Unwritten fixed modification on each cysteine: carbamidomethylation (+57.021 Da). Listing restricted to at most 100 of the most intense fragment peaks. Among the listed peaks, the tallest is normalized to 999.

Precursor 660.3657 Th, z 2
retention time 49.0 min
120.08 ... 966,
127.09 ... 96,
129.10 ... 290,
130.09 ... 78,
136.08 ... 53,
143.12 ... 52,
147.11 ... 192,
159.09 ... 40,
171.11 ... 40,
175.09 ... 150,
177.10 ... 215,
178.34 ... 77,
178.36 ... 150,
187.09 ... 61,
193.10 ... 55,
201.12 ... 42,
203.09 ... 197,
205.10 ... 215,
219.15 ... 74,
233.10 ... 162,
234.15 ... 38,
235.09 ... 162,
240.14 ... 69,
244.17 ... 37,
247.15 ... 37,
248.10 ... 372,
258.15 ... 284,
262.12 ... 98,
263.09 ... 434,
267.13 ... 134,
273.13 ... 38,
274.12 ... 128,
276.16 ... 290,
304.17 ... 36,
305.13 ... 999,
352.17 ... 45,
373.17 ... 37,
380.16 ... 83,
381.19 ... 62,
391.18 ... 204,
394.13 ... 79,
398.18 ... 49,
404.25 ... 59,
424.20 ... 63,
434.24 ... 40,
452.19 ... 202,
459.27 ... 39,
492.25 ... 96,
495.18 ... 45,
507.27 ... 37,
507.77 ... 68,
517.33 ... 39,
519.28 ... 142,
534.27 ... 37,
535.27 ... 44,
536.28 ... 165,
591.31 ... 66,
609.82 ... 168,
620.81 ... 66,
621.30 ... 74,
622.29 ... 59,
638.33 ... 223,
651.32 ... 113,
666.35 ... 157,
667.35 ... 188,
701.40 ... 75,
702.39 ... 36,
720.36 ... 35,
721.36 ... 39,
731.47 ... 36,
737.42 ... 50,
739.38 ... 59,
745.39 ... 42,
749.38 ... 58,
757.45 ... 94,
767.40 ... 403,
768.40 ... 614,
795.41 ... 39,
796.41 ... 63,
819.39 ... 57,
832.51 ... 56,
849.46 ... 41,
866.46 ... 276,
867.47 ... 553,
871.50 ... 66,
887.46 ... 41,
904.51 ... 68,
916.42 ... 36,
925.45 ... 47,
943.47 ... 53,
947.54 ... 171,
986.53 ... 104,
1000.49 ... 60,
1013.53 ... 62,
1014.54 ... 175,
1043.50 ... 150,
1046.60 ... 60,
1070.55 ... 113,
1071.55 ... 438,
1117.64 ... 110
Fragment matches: y1-H2O at 129.10; y1-NH3 at 130.09; y1 at 147.11; a2 at 175.09; b2 at 203.09; y2 at 234.15; b3 at 274.12; y4 at 404.25; y5 at 517.33; y7 at 731.47; y8 at 832.51; y9 at 947.54; y11 at 1117.64
Candidate: AMAVDTTILGLSK
Posterior probability: 0.90
PTMs: none
Theoretical neutral mass: 1318.7166 Da
Error: +0.2 ppm
Share of listed intensity explained: 11%
Bond coverage: 9 of 12
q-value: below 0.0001
Neutral mass: 1318.717 Da

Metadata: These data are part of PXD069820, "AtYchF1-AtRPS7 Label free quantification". Sample from Arabidopsis thaliana. Recorded for this sample: material: whole seedlings; time: 11 days old. The digesting enzyme was trypsin. Instrument and fragmentation method: Orbitrap Fusion Lumos, HCD.